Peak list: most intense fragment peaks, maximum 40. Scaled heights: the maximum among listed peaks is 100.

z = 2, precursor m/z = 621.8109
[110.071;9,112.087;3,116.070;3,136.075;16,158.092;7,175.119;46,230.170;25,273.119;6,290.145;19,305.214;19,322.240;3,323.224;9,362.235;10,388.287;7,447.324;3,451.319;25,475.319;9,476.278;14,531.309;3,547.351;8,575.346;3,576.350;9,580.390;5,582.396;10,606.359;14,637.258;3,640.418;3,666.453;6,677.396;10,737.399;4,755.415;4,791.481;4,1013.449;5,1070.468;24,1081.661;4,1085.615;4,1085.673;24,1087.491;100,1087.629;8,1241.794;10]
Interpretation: (tmtpro)-GLMMSEDR
Assignment confidence: 0.99
Next best: n/a
Modifications: a TMTpro tag on the N-terminus; Monoisotopic mass: 1241.6069 Da; Mass error: +0.3 ppm; Share of listed intensity explained: 29%; Backbone bonds with an ion: 6 of 7; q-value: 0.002; From protein: Glutamine--fructose-6-phosphate aminotransferase [isomerizing] 2 (Gfpt2, Q9Z2Z9); Location: 490-497; Precursor neutral mass: 1241.607 Da
Peak identities: 112.087 (imm(R-17)), 158.092 (y1-17), 175.119 (y1), 273.119 (y2-17), 290.145 (y2), 305.214 (cleaved tag), 362.235 (b1), 447.324 (a2), 475.319 (b2), 606.359 (b3), 637.258 (y5), 737.399 (b4)

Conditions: Species of origin: Mus musculus. The study asks whether the phosphatases Phlpp1 and Phlpp2 regulate endochondral ossification and how their loss changes chondrocyte signaling. Chondrocytes from wild type, Phlpp1-/-, Phlpp2-/- and Phlpp1/2 double knockout mice were profiled by TMTpro-multiplexed total and phospho-proteomics, alongside transcriptomics. The sample: material: chondrocytes; extract: total protein (unenriched); fraction: 01. The proteins underwent trypsin digestion. Spectrometer: Orbitrap Fusion Lumos.